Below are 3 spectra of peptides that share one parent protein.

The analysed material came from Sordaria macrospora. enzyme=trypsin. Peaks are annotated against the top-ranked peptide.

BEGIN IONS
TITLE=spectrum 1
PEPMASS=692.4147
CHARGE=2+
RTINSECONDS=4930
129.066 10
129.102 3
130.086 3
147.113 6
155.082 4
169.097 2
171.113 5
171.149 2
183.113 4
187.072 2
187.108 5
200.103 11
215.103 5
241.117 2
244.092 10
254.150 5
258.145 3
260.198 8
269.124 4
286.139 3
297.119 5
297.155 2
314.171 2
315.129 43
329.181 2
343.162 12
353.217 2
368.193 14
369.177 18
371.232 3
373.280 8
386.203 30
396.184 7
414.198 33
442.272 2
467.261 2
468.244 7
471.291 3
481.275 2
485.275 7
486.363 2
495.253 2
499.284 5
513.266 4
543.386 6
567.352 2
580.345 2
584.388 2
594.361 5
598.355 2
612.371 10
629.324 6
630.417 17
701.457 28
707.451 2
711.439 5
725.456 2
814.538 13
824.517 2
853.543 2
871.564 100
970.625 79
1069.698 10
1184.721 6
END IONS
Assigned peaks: 147.113: y1 | 260.198: y2 | 373.280: y3 | 486.363: y4 | 543.386: y5 | 630.417: y6 | 701.457: y7 | 814.538: y8 | 871.564: y9 | 970.625: y10 | 1069.698: y11 | 1184.721: y12 | 129.066: b2 | 200.103: b3 | 315.129: b4 | 414.198: b5 | 513.266: b6 | 129.102: y1-H2O | 130.086: y1-NH3 | 853.543: y9-H2O | 297.119: b4-H2O | 396.184: b5-H2O | 495.253: b6-H2O | 386.203: a5 | 485.275: a6 | 171.113: internal GL | 187.072: internal AD | 187.108: internal DV-CO | 215.103: internal DV | 244.092: internal GAD | 258.145: internal SGL | 286.139: internal ADV | 314.171: internal DVV | 329.181: internal GLAS | 343.162: internal GADV | 371.232: internal SGLL
Likeliest peptide: AGADVVGLASGLLLK (99%)

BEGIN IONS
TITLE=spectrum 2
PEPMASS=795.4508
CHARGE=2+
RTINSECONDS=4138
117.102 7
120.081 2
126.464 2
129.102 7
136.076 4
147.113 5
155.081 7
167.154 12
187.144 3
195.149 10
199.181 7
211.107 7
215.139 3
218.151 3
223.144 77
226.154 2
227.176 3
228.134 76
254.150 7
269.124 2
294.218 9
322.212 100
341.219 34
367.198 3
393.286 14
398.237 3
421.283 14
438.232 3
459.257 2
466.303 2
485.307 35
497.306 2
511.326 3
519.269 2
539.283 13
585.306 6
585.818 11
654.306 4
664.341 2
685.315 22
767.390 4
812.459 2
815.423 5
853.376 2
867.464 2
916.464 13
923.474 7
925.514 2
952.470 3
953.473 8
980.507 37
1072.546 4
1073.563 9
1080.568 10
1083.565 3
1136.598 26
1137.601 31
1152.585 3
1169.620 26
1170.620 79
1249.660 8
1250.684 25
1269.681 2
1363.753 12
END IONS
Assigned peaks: 147.113: y1 | 367.198: y3 | 438.232: y4 | 539.283: y5 | 654.306: y6 | 767.390: y7 | 923.474: y9 | 980.507: y10 | 1136.598: y12 | 1249.660: y13 | 228.134: b2 | 341.219: b3 | 511.326: b5 | 129.102: y1-H2O | 211.107: b2-NH3 | 136.076: immonium Y | 1137.601: y12 13C
Likeliest peptide: VQIIGVGGVLDTAGYK (99%)

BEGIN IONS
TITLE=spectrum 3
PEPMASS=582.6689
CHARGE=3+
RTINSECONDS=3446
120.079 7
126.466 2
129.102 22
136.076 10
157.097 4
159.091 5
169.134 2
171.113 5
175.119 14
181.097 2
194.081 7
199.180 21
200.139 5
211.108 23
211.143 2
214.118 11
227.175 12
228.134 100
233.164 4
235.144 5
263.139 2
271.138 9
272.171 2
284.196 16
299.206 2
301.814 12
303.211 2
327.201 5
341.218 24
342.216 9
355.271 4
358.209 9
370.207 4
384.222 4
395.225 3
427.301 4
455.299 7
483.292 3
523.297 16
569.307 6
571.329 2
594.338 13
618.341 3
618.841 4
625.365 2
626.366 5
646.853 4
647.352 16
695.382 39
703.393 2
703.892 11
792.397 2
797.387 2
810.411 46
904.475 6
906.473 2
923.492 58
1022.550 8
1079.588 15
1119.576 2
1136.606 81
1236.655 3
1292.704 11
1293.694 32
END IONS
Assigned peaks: 175.119: y1 | 303.211: y2 | 523.297: y4 | 594.338: y5 | 695.382: y6 | 810.411: y7 | 923.492: y8 | 1022.550: y9 | 1079.588: y10 | 1136.606: y11 | 618.341: y12^2 | 1292.704: y13 | 646.853: y13^2 | 703.393: y14^2 | 228.134: b2 | 341.218: b3 | 792.397: y7-H2O | 906.473: y8-NH3 | 1119.576: y11-NH3 | 211.108: b2-NH3 | 200.139: a2 | 129.102: internal GV-CO | 157.097: internal GV | 171.113: internal IG | 199.180: internal II-CO | 214.118: internal GVG | 227.175: internal II | 271.138: internal GVGG | 284.196: internal IIG | 327.201: internal IGVG | 136.076: immonium Y
Likeliest peptide: VQIIGVGGVLDTAGYKR (99%)

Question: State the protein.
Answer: Dihydroorotate dehydrogenase (fumarate) (SMACR_05569, A0A8S8ZEF4).

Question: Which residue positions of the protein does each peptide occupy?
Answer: VQIIGVGGVLDTAGYK (320-335), VQIIGVGGVLDTAGYKR (320-336), AGADVVGLASGLLLK (340-354).

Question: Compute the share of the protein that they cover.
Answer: Coverage = 32/371 residues = 9%.